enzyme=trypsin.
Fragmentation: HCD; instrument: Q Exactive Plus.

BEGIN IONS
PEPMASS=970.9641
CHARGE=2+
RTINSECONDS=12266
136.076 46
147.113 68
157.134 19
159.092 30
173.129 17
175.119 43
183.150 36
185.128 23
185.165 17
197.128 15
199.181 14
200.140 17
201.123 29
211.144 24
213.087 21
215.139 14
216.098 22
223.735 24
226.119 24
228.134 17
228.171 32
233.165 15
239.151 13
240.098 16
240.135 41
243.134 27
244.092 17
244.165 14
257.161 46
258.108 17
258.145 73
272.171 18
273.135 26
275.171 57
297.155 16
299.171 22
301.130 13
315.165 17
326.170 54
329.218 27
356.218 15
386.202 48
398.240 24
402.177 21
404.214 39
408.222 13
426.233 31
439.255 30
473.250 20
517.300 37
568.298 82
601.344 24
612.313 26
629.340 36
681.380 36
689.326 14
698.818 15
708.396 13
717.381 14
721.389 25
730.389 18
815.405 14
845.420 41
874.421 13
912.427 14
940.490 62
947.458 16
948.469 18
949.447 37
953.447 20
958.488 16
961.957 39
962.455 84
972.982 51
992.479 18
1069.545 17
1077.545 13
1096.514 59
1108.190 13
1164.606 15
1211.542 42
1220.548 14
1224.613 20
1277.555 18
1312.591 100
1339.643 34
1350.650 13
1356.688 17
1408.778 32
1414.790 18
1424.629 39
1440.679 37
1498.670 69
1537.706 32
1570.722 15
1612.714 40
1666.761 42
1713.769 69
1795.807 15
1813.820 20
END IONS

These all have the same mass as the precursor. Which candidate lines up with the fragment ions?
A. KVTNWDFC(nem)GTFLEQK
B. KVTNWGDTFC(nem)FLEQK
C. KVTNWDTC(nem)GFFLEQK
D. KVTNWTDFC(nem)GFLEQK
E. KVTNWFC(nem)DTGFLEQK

Which one? D, KVTNWTDFC(nem)GFLEQK. Ion matches (b and y): 15 for A, 15 for B, 17 for C, 23 for D and 17 for E.

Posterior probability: 99%
Interpreted peaks: y1 (147.113); imm(W) (159.092); internal-VT-CO (173.129); internal-VT (201.123); b2-NH3 (211.144); internal-LE-CO (215.139); internal-TN (216.098); b2 (228.171); internal-EQ-H2O (240.098); internal-LE (243.134); y2-H2O (257.161); internal-EQ (258.108); y2-NH3 (258.145); internal-NW-CO (273.135); y2 (275.171); internal-VTN-H2O (297.155); internal-NW (301.130); internal-VTN (315.165); b3 (329.218); y3-H2O (386.202); internal-TNW (402.177); y3 (404.214); b4-NH3 (426.233); y4 (517.300); a5 (601.344); b5-NH3 (612.313); b5 (629.340); y6 (721.389); b6 (730.389); b7 (845.420); y7 (949.447); parent-H2O^2 (961.957); parent-NH3^2 (962.455); b8 (992.479); y8 (1096.514); y9 (1211.542); b9 (1220.548); b10 (1277.555); y10 (1312.591); b11 (1424.629); y11 (1498.670); b12 (1537.706); y12 (1612.714); b13 (1666.761); y13 (1713.769); y14-NH3 (1795.807)